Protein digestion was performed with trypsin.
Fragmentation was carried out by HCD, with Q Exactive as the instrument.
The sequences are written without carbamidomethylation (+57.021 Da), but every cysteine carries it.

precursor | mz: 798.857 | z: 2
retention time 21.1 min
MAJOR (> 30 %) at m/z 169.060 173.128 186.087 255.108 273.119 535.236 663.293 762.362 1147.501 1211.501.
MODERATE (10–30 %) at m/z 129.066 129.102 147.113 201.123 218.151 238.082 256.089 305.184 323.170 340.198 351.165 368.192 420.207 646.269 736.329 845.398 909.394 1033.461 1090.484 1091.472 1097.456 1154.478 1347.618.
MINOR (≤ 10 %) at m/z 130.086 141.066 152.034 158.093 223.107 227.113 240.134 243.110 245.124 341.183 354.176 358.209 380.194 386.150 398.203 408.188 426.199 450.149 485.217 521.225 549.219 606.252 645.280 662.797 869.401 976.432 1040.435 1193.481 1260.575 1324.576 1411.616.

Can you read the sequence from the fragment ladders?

A neutral mass of 1595.699 Da follows from the precursor at m/z 798.857 with charge 2+.

y ladder as read from the C-terminus, with water plus a proton (19.018) as the base:
y1 147.113: +128.095 = K
y2 218.151: +71.038 = A
y3 305.184: +87.033 = S
y4 420.207: +115.023 = D
y5 535.236: +115.029 = D
y6 663.293: +128.057 = Q
y7 762.362: +99.069 = V
y8 909.394: +147.032 = M(+15.99)
y9 1040.435: +131.041 = M
y10 1097.456: +57.021 = G
y11 1154.478: +57.022 = G
y12 1211.501: +57.023 = G
y13 1324.576: +113.075 = L/I
y14 1411.616: +87.040 = S
Spacing between the final y ion and MH+: 185.09 = a gap, perhaps A + N, or G + Q

b ions read from the N-terminal end; the starting point is a proton (1.007):
b2 186.087: +185.080 = a gap, perhaps A + N, or G + Q
b3 273.119: +87.032 = S

Sequence with mass gaps: {185.080}SLGGGMM(ox)VQDDSAK. L is written for L/I.

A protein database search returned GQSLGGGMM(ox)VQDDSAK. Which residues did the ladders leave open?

185.080 = GQ (calculated 185.080)
Calculated mass 1595.692 Da; observed 1595.699 Da.

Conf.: 95%
Fragment assignments: {"y1": 147.113, "y2": 218.151, "y3": 305.184, "y4": 420.207, "y5": 535.236, "y6": 663.293, "y7": 762.362, "y8": 909.394, "y9": 1040.435, "y10": 1097.456, "y11": 1154.478, "y12": 1211.501, "y12^2": 606.252, "y13": 1324.576, "y13^2": 662.797, "y14": 1411.616, "b2": 186.087, "b3": 273.119, "y1-18": 129.102, "y1-17": 130.086, "y2-17": 201.123, "y6-18": 645.280, "y6-17": 646.269, "y8-64": 845.398, "y9-64": 976.432, "y10-64": 1033.461, "y11-64": 1090.484, "y12-64": 1147.501, "y12-18": 1193.481, "y14-64": 1347.618, "b2-17": 169.060, "b3-18": 255.108, "b4-18": 368.192, "b5-17": 426.199, "a2": 158.093, "a3": 245.124}